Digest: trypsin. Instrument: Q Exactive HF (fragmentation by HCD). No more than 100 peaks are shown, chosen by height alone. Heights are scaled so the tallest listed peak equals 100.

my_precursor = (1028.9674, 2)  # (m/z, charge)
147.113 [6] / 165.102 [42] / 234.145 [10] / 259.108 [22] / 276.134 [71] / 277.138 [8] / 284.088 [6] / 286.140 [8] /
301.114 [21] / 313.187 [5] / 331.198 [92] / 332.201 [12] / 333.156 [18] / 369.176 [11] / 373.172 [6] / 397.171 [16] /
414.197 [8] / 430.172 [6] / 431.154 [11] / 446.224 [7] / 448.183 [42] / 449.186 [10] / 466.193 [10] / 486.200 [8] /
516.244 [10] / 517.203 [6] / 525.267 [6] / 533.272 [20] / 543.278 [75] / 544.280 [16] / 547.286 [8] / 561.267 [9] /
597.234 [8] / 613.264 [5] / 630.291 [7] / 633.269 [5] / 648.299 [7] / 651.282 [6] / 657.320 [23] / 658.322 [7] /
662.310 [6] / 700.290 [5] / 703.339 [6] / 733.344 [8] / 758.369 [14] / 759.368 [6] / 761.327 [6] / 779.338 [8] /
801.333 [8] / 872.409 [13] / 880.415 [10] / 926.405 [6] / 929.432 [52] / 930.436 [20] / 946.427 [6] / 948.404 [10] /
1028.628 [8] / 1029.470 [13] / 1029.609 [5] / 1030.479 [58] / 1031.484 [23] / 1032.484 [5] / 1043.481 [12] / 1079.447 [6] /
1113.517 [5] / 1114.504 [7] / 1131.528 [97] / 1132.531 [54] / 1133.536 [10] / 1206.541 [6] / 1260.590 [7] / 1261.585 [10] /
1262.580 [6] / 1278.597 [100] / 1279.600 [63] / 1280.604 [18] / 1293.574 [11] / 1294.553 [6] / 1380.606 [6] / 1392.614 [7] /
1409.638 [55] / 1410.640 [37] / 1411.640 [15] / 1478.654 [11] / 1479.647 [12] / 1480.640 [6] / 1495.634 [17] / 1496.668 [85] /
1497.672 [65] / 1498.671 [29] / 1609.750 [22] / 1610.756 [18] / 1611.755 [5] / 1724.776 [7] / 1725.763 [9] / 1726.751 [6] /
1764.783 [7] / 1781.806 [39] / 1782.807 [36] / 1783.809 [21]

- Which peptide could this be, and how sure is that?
  FQGDLSMFTTGNTNPDPSK - 99%

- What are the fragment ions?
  [(1278.597, "y12"), (1131.528, "y11"), (331.198, "y3"), (1496.668, "y14"), (543.278, "y5"), (276.134, "b2"), (1497.672, "y14 iso1"), (1279.600, "y12 iso1"), (1409.638, "y13"), (1132.531, "y11 iso1"), (929.432, "y9"), (448.183, "b4"), (1781.806, "y17"), (1410.640, "y13 iso1"), (1782.807, "y17 iso1"), (1498.671, "y14 iso2"), (657.320, "y6"), (259.108, "b2-NH3"), (1609.750, "y15"), (1783.809, "y17 iso2"), (301.114, "internal QGD"), (533.272, "a5"), (930.436, "y9 iso1"), (1610.756, "y15 iso1"), (1280.604, "y12 iso2"), (333.156, "b3"), (544.280, "y5 iso1"), (397.171, "internal PDPS"), (1411.640, "y13 iso2"), (758.369, "y7"), (872.409, "y8"), (332.201, "y3 iso1"), (1479.647, "y14-NH3"), (431.154, "b4-NH3"), (1478.654, "y14-H2O"), (1133.536, "y11 iso2"), (449.186, "b4 iso1"), (234.145, "y2"), (1261.585, "y12-H2O iso1"), (561.267, "b5"), (414.197, "internal QGDL"), (277.138, "b2 iso1"), (779.338, "b7"), (286.140, "internal GDL"), (446.224, "y4"), (1724.776, "y16"), (648.299, "b6"), (1764.783, "y17-NH3"), (630.291, "b6-H2O"), (658.322, "y6 iso1"), (1260.590, "y12-H2O"), (1114.504, "y11-NH3"), (1392.614, "y13-NH3"), (430.172, "b4-H2O"), (1480.640, "y14-NH3 iso1"), (525.267, "y5-H2O"), (147.113, "y1"), (946.427, "y18-H2O^2+"), (761.327, "b7-H2O"), (759.368, "y7 iso1"), (1262.580, "y12-H2O iso2"), (926.405, "b8"), (373.172, "internal GDLS"), (313.187, "y3-H2O"), (1611.755, "y15 iso2"), (1113.517, "y11-H2O")]